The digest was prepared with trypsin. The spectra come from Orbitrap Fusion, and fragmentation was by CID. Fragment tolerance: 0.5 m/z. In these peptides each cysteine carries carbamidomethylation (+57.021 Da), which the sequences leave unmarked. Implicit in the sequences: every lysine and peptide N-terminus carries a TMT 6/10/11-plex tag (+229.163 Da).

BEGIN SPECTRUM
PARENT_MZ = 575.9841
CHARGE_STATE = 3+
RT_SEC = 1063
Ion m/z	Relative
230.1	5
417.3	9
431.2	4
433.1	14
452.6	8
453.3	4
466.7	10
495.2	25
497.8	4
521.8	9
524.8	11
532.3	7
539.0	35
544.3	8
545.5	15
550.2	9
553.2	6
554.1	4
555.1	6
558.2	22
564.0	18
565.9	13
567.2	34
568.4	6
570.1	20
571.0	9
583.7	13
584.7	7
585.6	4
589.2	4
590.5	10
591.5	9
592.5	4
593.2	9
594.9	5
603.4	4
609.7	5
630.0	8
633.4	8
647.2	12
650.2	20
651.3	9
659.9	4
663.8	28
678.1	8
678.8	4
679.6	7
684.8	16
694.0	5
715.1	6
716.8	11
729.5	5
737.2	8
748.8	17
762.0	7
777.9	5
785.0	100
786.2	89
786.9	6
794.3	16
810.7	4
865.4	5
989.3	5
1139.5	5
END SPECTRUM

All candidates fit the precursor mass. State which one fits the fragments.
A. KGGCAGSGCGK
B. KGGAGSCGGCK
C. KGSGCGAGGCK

Option A: KGGCAGSGCGK.

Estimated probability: 99%
Peak labels:
- 593.2: y3 +CGK
- 650.2: y4 +G
- 737.2: y5 +S
- 794.3: y6 +G
- 865.4: y7 +A
- 1139.5: y10 +GGC
- 431.2: b4(2+)
- 466.7: b5(2+) +A
- 989.3: b6 +G
- 495.2: b6(2+)
- 539.0: b7(2+) +S
- 567.2: b8(2+) +G
- 647.2: b9(2+) +C
- 558.2: b8-H2O(2+)
- 433.1: y2 or y7(2+)
- 651.3: y4 isotope